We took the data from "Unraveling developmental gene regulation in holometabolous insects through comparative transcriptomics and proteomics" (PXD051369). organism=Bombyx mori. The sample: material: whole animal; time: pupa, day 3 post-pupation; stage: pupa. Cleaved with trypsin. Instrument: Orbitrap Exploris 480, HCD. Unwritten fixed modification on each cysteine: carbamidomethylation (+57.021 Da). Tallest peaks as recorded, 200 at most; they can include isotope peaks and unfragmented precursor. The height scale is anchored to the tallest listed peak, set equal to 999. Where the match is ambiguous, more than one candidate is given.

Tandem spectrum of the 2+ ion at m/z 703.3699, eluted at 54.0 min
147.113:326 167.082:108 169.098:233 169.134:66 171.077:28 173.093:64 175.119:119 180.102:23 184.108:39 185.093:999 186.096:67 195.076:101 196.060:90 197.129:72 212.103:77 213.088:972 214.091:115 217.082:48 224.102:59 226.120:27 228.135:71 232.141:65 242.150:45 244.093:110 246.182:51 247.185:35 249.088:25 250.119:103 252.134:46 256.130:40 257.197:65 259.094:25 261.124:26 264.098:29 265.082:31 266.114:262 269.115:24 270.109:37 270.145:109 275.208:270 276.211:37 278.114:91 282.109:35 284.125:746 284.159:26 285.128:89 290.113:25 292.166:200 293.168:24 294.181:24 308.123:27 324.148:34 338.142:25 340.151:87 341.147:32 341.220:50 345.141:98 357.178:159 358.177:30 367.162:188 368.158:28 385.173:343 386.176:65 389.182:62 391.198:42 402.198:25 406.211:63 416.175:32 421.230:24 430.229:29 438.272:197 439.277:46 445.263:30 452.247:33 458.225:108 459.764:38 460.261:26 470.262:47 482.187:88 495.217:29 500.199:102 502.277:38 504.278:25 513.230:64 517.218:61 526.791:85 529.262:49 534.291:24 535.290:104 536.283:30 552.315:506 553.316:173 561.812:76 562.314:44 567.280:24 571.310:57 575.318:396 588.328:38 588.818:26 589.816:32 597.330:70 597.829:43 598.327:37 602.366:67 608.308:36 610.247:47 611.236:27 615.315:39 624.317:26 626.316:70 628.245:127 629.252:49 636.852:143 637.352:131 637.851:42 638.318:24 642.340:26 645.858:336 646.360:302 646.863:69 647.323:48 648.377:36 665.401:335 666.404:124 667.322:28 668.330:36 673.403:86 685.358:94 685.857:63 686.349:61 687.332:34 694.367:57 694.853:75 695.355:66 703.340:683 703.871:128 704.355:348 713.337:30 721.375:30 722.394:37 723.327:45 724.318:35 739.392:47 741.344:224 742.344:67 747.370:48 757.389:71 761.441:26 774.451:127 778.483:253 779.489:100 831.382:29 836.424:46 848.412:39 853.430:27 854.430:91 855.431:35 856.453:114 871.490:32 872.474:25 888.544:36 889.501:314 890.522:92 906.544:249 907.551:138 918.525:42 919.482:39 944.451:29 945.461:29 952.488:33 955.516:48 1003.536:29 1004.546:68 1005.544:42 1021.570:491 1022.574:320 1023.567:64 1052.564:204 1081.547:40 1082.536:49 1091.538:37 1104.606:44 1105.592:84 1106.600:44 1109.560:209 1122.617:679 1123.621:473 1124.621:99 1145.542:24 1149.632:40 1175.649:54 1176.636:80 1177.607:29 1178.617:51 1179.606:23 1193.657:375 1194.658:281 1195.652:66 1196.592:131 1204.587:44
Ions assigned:
y1: 147.113
y2: 275.208
y3: 438.272
y4: 552.315
y5: 665.401
y6: 778.483
y7: 906.544
y8: 1021.570
y9: 1122.617
y9^2: 561.812
y10: 1193.657
y10^2: 597.330
y11^2: 645.858
b2: 213.088
b3: 284.125
b4: 385.173
b5: 500.199
b7: 741.344
b8: 854.430
y2-H2O: 257.197
y4-NH3: 535.290
y5-NH3: 648.377
y7-NH3^2: 445.263
y8-NH3: 1004.546
y9-H2O: 1104.606
y9-NH3: 1105.592
y10-H2O: 1175.649
y10-NH3: 1176.636
y10-H2O^2: 588.328
y10-NH3^2: 588.818
y11-H2O^2: 636.852
b2-H2O: 195.076
b3-H2O: 266.114
b4-H2O: 367.162
b5-H2O: 482.187
b6-H2O: 610.247
b6-NH3: 611.236
b7-H2O: 723.327
b7-NH3: 724.318
b8-H2O: 836.424
a2: 185.093
a3: 256.130
a4: 357.178
p-H2O^2: 694.367
p-NH3^2: 694.853
internal PA: 169.098
internal AT: 173.093
internal TD: 217.082
internal IN: 228.135
internal QL: 242.150
internal DQ: 244.093
internal NY-CO: 250.119
internal PAT-H2O: 252.134
internal PAT: 270.145
internal NY: 278.114
internal YK: 292.166
internal LIN: 341.220
internal TDQ: 345.141
internal INY: 391.198
internal NYK: 406.211
internal TDQL: 458.225
internal DQLI: 470.262
internal PATDQ: 513.230
internal PATDQL: 626.316
a2 M+1: 186.096
b2 M+1: 214.091
y2 M+1: 276.211
b3 M+1: 285.128
internal YK M+1: 293.168
b4 M+1: 386.176
y3 M+1: 439.277
y4 M+1: 553.316
y9^2 M+1: 562.314
y10^2 M+1: 597.829
y10^2 M+2: 598.327
y11-H2O^2 M+1: 637.352
y11-H2O^2 M+2: 637.851
y11^2 M+1: 646.360
y11^2 M+2: 646.863
y5 M+1: 666.404
p-NH3^2 M+1: 695.355
b7 M+1: 742.344
y6 M+1: 779.489
b8 M+1: 855.431
y7 M+1: 907.551
y8-NH3 M+1: 1005.544
y8 M+1: 1022.574
y9-NH3 M+1: 1106.600
y9 M+1: 1123.621
y9 M+2: 1124.621
y10 M+1: 1194.658
y10 M+2: 1195.652
Peptide call: DPATDQLINYKK
Match probability: 0.99
Elemental formula: C62H100N16O21
Precursor mass error: +0.3 ppm
Intensity explained: 68%
Bonds covered: 11 of 11
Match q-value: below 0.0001
Taxon: Bombyx mori
Measured neutral mass: 1404.725 Da
Likely also present: NPSGYDTATINVR (2+), giving y1 175.119, b2 212.103, y5 602.366, y6 673.403, y7 774.451, y10 1109.560, y11 1196.592